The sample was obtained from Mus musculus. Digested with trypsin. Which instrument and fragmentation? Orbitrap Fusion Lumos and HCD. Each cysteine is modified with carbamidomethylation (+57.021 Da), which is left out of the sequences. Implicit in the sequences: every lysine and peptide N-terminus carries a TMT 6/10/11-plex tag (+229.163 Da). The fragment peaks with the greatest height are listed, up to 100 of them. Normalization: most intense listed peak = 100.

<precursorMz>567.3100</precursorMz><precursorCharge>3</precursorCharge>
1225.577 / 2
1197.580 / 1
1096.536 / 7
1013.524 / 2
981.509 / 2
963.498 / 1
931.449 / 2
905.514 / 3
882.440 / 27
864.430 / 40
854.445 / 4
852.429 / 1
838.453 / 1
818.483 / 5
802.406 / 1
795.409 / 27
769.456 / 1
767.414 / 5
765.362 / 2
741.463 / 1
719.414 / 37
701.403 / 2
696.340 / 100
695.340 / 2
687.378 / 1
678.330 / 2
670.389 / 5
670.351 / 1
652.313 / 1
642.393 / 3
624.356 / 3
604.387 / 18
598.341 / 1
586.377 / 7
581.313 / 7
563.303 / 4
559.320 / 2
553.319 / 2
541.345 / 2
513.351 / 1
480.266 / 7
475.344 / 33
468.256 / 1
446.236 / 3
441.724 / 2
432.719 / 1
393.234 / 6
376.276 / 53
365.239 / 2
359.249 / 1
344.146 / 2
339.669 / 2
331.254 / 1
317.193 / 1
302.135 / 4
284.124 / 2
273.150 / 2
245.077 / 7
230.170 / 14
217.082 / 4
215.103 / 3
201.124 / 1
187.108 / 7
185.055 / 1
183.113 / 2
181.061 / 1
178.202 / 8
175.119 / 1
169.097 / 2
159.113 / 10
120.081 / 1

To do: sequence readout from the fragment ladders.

The precursor appears at m/z 567.3100 with charge 3+; its neutral mass is 1698.908 Da.

Series: y; read from: C-terminus; start: water plus a proton (19.018):
y1 376.276: +357.258 = K(+229.16)
y2 475.344: +99.068 = V
y3 604.387: +129.043 = E
y4 719.414: +115.027 = D
y5 818.483: +99.069 = V
y6 905.514: +87.031 = S
How far from the last y ion to MH+? 794.40 = a gap, not read here

Start at 1.007 (a proton) and follow the b series from the N-terminus:
b1 393.234: +392.227 = Y with the terminal +229.16
b2 480.266: +87.032 = S
b3 581.313: +101.047 = T
b4 696.340: +115.027 = D
b5 795.409: +99.069 = V
b6 882.440: +87.031 = S
b7 981.509: +99.069 = V
b8 1096.536: +115.027 = D
b9 1225.577: +129.041 = E
Taking water and the last b ion from MH+ leaves 456.33 = possibly K(+229.16) + V

We match the spectrum to YSTDVSVDEVK, calculated mass 1698.908 Da.

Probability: 0.99
Fragment assignments: [(376.276, "y1"), (475.344, "y2"), (604.387, "y3"), (719.414, "y4"), (818.483, "y5"), (905.514, "y6"), (393.234, "b1"), (480.266, "b2"), (581.313, "b3"), (696.340, "b4"), (795.409, "b5"), (882.440, "b6"), (981.509, "b7"), (1096.536, "b8"), (1225.577, "b9"), (359.249, "y1-NH3"), (586.377, "y3-H2O"), (701.403, "y4-H2O"), (563.303, "b3-H2O"), (678.330, "b4-H2O"), (864.430, "b6-H2O"), (963.498, "b7-H2O"), (365.239, "a1"), (553.319, "a3"), (767.414, "a5"), (854.445, "a6"), (1197.580, "a9"), (159.113, "int(VS-CO)"), (169.097, "int(VS-H2O)"), (187.108, "int(VS)"), (215.103, "int(DV)"), (217.082, "int(TD)"), (245.077, "int(DE)"), (284.124, "int(DVS-H2O)"), (302.135, "int(DVS)"), (344.146, "int(VDE)"), (230.170, "cleaved tag")]